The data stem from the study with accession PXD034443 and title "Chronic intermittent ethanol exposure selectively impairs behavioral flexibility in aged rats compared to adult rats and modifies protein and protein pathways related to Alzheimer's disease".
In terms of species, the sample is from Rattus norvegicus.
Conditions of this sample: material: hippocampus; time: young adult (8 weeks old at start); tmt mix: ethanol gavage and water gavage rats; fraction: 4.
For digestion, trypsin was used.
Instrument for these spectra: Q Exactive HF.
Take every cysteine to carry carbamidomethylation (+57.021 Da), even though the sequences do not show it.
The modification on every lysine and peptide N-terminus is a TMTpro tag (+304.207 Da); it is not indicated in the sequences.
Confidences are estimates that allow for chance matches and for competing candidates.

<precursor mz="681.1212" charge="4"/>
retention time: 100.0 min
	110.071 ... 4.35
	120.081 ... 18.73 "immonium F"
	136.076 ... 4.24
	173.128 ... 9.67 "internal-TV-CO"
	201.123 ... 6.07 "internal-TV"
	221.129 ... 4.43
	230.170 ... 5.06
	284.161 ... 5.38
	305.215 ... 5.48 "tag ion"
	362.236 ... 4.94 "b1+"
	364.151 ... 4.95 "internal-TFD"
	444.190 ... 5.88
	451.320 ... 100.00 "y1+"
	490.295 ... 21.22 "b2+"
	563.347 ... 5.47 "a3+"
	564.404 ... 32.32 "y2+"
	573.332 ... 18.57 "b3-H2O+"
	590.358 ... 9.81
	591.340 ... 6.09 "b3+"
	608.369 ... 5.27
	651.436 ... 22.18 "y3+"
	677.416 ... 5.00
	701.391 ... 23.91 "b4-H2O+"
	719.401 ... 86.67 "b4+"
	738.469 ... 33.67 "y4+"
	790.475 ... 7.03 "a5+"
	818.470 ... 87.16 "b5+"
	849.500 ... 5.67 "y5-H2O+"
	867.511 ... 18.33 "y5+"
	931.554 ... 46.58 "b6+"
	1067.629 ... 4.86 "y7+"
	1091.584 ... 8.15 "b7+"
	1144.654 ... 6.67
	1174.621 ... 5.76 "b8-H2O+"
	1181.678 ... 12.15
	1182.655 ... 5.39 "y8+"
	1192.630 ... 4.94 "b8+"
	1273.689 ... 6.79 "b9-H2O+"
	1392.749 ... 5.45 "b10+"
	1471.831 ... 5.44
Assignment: GQTQVLCTVTFDSLESSIK
How sure: firm, 99%
Theoretical neutral mass: 2720.4552 Da
Precursor mass error: +0.2 ppm
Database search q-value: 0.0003
From protein: Polyribonucleotide nucleotidyltransferase 1, mitochondrial (Pnpt1, G3V6G7)
Observed mass: 2720.456 Da
Residues whose order the peaks leave open: V9-T10, S13-L14